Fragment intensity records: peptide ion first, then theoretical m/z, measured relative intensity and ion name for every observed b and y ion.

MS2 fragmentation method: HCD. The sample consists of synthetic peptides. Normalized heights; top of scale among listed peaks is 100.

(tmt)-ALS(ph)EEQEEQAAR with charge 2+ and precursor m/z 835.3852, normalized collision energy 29
(175.119, 84.0) [y1];(246.156, 15.0) [y2];(301.207, 100.0) [b1];(317.193, 20.0) [y3];(414.291, 94.0) [b2];(445.252, 64.0) [y4];(574.294, 48.0) [y5];(703.337, 21.0) [y6];(831.396, 50.0) [y7];(839.375, 18.0) [b5];
(960.438, 31.0) [y8];(1089.481, 53.0) [y9];(1096.476, 13.0) [b7];(1225.519, 16.0) [b8];(1256.479, 9.0) [y10]

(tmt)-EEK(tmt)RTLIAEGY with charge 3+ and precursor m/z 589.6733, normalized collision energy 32
(182.081, 60.4) [y1];(239.103, 52.1) [y2];(359.213, 8.3) [b1];(439.182, 4.2) [y4];(488.255, 16.7) [b2];(501.311, 31.2) [b4(2+)];(608.377, 20.8) [b6(2+)];(640.382, 29.2) [y9(2+)];(664.919, 31.2) [b7(2+)];(700.437, 50.0) [b8(2+)];
(704.904, 8.3) [y10(2+)];(764.959, 100.0) [b9(2+)];(793.469, 72.9) [b10(2+)]

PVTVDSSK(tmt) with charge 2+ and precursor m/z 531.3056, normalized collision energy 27
(197.128, 62.0) [b2];(298.176, 40.0) [b3];(376.276, 46.0) [y1];(397.245, 16.0) [b4];(433.245, 17.0) [y6(2+)];(463.308, 39.0) [y2];(482.779, 14.0) [y7(2+)];(512.271, 18.0) [b5];(550.340, 65.0) [y3];(665.367, 100.0) [y4];
(764.435, 33.0) [y5];(865.483, 96.0) [y6]

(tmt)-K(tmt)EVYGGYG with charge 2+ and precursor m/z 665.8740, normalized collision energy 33
(239.103, 18.0) [y2];(296.124, 4.0) [y3];(353.146, 4.0) [y4];(489.805, 70.0) [b4(2+)];(516.209, 5.0) [y5];(518.316, 54.0) [b5(2+)];(546.826, 100.0) [b6(2+)];(587.428, 8.0) [b1];(628.358, 79.0) [b7(2+)];(716.471, 11.0) [b2];
(815.539, 10.0) [b3];(978.602, 5.0) [b4];(1035.624, 3.0) [b5];(1092.645, 6.0) [b6]

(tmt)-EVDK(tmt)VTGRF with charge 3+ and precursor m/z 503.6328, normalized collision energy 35
(166.086, 22.2) [y1];(359.213, 27.8) [b1];(458.281, 11.1) [b2];(465.787, 66.7) [b4(2+)];(468.795, 100.0) [y6(2+)];(480.257, 11.1) [y4];(515.321, 72.2) [b5(2+)];(526.309, 11.1) [y7(2+)];(565.845, 38.9) [b6(2+)];(573.308, 66.7) [b3];
(575.843, 33.3) [y8(2+)];(579.325, 5.6) [y5];(594.355, 38.9) [b7(2+)]

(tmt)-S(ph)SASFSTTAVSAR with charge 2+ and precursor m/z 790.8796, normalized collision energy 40
(175.119, 100.0) [y1];(246.156, 19.0) [y2];(333.188, 27.0) [y3];(397.169, 20.0) [b1];(432.257, 14.0) [y4];(484.201, 5.0) [b2];(503.294, 20.0) [y5];(555.238, 7.0) [b3];(604.341, 15.0) [y6];(642.270, 5.0) [b4];
(705.389, 17.0) [y7];(789.338, 5.0) [b5];(792.421, 23.0) [y8];(939.489, 15.0) [y9];(1026.521, 20.0) [y10];(1097.559, 15.0) [y11];(1184.591, 22.0) [y12]

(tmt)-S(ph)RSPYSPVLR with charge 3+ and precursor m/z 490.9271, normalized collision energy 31
(175.119, 100.0) [y1];(242.666, 31.0) [y4(2+)];(277.138, 19.0) [b2(2+)];(286.182, 4.0) [y5(2+)];(288.203, 10.0) [y2];(320.654, 17.0) [b3(2+)];(369.181, 3.0) [b4(2+)];(387.271, 11.0) [y3];(397.169, 4.0) [b1];(416.240, 9.0) [y7(2+)];
(450.713, 8.0) [b5(2+)];(459.756, 3.0) [y8(2+)];(484.324, 95.0) [y4];(494.229, 10.0) [b6(2+)];(537.806, 11.0) [y9(2+)];(571.356, 64.0) [y5];(592.289, 12.0) [b8(2+)];(734.420, 20.0) [y6];(831.472, 60.0) [y7];(918.504, 15.0) [y8]

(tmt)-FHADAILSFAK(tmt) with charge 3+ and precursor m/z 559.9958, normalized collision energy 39
(257.652, 9.0) [b2(2+)];(293.171, 4.0) [b3(2+)];(350.684, 100.0) [b4(2+)];(376.276, 20.0) [y1];(377.239, 3.0) [b1];(386.203, 80.0) [b5(2+)];(442.745, 6.0) [b6(2+)];(447.313, 29.0) [y2];(514.298, 7.0) [b2];(585.335, 2.0) [b3];
(594.381, 13.0) [y3];(681.413, 22.0) [y4];(700.362, 11.0) [b4];(771.399, 16.0) [b5];(794.497, 7.0) [y5];(884.483, 4.0) [b6]

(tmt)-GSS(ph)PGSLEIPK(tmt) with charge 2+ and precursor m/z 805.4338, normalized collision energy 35
(287.192, 9.0) [b1];(374.224, 8.0) [b2];(376.276, 11.0) [y1];(473.328, 100.0) [y2];(541.222, 2.0) [b3];(586.413, 12.0) [y3];(695.296, 2.0) [b5];(715.455, 5.0) [y4];(828.539, 2.0) [y5];(915.571, 2.0) [y6];
(1024.455, 2.0) [b8];(1069.646, 9.0) [y8];(1137.539, 1.0) [b9]

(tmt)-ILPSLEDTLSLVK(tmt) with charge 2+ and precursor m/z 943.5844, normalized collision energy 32
(343.254, 64.0) [b1];(376.276, 36.0) [y1];(456.338, 100.0) [b2];(475.344, 16.0) [y2];(553.391, 2.0) [b3];(588.428, 10.0) [y3];(640.423, 6.0) [b4];(675.460, 19.0) [y4];(715.919, 6.0) [y11(2+)];(753.507, 8.0) [b5];
(772.461, 7.0) [y12(2+)];(788.544, 7.0) [y5];(882.550, 8.0) [b6];(889.592, 22.0) [y6];(997.577, 17.0) [b7];(1004.619, 11.0) [y7];(1098.624, 6.0) [b8];(1133.661, 10.0) [y8];(1211.708, 6.0) [b9];(1246.746, 4.0) [y9];
(1298.740, 5.0) [b10];(1333.778, 5.0) [y10];(1411.825, 6.0) [b11];(1430.830, 77.0) [y11];(1510.893, 10.0) [b12];(1543.914, 20.0) [y12]

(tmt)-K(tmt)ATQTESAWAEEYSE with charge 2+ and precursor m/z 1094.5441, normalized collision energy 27
(235.092, 6.0) [y2];(398.156, 4.0) [y3];(527.198, 2.0) [y4];(587.428, 4.0) [b1];(602.851, 6.0) [b7(2+)];(638.369, 28.0) [b8(2+)];(656.241, 3.0) [y5];(658.465, 2.0) [b2];(727.278, 3.0) [y6];(731.409, 30.0) [b9(2+)];
(759.513, 1.0) [b3];(766.927, 37.0) [b10(2+)];(831.449, 56.0) [b11(2+)];(887.571, 2.0) [b4];(895.970, 100.0) [b12(2+)];(913.357, 5.0) [y7];(977.502, 40.0) [b13(2+)];(988.619, 3.0) [b5];(1021.018, 20.0) [b14(2+)];(1117.662, 7.0) [b6];
(1204.694, 5.0) [b7];(1275.731, 12.0) [b8];(1461.810, 7.0) [b9];(1532.847, 5.0) [b10];(1661.890, 2.0) [b11];(1790.932, 1.0) [b12]

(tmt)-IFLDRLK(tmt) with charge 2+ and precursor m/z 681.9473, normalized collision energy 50
(343.254, 100.0) [b1];(376.276, 51.0) [y1];(489.360, 28.0) [y2];(490.323, 63.0) [b2];(603.407, 17.0) [b3];(645.461, 20.0) [y3];(718.434, 47.0) [b4];(760.488, 2.0) [y4];(873.572, 2.0) [y5];(874.535, 5.0) [b5];
(987.619, 1.0) [b6];(1020.640, 3.0) [y6]